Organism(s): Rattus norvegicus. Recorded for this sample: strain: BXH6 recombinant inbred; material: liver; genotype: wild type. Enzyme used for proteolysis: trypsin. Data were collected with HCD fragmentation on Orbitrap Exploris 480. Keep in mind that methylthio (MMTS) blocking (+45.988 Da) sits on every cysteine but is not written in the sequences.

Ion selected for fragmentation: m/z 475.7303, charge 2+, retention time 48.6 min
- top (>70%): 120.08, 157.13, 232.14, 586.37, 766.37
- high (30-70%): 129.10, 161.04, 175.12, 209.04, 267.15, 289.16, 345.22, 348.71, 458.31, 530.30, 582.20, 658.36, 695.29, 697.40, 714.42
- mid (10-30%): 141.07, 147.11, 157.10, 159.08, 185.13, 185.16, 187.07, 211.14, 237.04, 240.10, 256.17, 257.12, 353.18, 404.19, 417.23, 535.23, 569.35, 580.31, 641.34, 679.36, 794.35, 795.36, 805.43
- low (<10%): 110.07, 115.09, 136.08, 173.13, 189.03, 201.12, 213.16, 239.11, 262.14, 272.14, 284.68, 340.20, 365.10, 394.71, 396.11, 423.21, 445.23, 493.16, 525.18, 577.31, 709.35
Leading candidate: SCQQLIGR (confidence 98%)
Molecular formula: C37H67N13O12S2
Theoretical neutral mass: 949.4474 Da
Bonds covered: 6 of 7
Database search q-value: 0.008
Observed mass: 949.446 Da
Stretches of unproven order: S1-C2
Fragment ions: y1 = 175.12, y2 = 232.14, y3 = 345.22, y4 = 458.31, y5 = 586.37, y6 = 714.42, b2 = 237.04, b3 = 365.10, b4 = 493.16, y6-NH3 = 697.40, a2 = 209.04